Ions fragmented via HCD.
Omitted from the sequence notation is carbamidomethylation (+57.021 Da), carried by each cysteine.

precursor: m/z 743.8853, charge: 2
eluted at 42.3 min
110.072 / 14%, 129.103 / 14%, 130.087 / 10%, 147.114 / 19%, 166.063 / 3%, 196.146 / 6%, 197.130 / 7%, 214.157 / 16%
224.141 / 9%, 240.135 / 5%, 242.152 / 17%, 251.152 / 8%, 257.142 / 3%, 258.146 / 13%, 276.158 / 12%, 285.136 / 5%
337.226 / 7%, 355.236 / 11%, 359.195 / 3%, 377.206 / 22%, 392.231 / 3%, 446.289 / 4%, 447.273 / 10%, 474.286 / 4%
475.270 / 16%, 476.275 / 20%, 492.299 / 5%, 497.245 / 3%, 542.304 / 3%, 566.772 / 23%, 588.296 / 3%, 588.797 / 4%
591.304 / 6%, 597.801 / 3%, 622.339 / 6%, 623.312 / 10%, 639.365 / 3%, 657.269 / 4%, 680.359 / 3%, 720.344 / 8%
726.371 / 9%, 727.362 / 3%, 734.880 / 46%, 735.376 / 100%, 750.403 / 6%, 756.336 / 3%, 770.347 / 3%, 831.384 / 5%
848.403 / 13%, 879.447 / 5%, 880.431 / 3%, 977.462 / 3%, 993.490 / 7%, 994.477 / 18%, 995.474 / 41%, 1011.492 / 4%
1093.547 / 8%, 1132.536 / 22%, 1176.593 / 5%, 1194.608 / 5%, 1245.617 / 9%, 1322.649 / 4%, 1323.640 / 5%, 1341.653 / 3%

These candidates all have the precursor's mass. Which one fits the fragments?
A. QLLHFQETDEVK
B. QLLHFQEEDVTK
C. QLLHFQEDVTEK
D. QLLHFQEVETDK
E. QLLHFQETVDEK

C, peptide QLLHFQEDVTEK. Tally of matched b and y ions: 13 for A, 13 for B, 17 for C, 13 for D and 14 for E.

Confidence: high
Peak annotations: 147.11 y1, 276.16 y2, 377.21 y3, 476.28 y4, 591.30 y5, 720.34 y6, 848.40 y7, 995.47 y8, 1132.54 y9, 566.77 y9 2+, 1245.62 y10, 623.31 y10 2+, 242.15 b2, 355.24 b3, 492.30 b4, 639.37 b5, 1011.49 b8, 129.10 y1-H2O, 130.09 y1-NH3, 258.15 y2-H2O, 359.20 y3-H2O, 831.38 y7-NH3, 977.46 y8-H2O, 224.14 b2-H2O, 337.23 b3-H2O, 474.29 b4-H2O, 475.27 b4-NH3, 622.34 b5-NH3, 750.40 b6-NH3, 879.45 b7-NH3, 993.49 b8-H2O, 994.48 b8-NH3, 497.25 b8-H2O 2+, 1093.55 b9-NH3, 597.80 b10-NH3 2+, 1322.65 b11-H2O, 1323.64 b11-NH3, 214.16 a2, 734.88 parent-H2O 2+, 735.38 parent-NH3 2+, 251.15 LH internal, 257.14 HF-CO internal, 285.14 HF internal, 110.07 Imm-H